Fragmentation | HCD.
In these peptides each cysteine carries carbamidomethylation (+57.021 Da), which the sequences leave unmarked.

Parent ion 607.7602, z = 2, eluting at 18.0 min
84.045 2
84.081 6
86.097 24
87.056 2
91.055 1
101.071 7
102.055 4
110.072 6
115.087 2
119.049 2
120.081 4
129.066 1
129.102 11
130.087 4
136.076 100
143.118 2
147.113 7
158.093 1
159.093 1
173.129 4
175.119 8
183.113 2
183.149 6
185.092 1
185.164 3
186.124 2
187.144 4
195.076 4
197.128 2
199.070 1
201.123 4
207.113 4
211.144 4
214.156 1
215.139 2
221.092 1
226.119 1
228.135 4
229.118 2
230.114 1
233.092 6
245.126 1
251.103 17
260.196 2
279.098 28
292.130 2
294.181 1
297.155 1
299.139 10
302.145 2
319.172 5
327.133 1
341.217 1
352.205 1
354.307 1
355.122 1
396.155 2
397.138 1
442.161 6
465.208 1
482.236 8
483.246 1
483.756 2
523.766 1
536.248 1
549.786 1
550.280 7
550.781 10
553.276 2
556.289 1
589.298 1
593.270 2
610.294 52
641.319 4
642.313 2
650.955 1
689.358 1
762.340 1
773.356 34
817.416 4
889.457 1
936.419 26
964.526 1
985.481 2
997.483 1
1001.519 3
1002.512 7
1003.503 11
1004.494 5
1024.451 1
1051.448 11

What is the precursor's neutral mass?
Subtract 1.00728 from the m/z and multiply the result by 2: 1213.506 Da.

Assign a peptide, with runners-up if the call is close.
* YDYYGAYGSR	near certain, 99%

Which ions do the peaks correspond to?
  101.07 int GA-CO
  129.07 int GA
  136.08 imm Y
  158.09 y1-NH3
  175.12 y1
  221.09 int YG
  245.13 y2-NH3
  251.10 a2
  279.10 b2
  292.13 int YGA
  299.14 int YY-CO
  302.15 y3-NH3
  319.17 y3
  327.13 int YY
  442.16 b3
  465.21 y4-NH3
  482.24 y4
  536.25 y5-NH3
  553.28 y5
  593.27 y6-NH3
  610.29 y6
  773.36 y7
  936.42 y8
  1051.45 y9

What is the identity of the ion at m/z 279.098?
m/z 279.098 = b2; the first 2 residues (YD), charge 1+.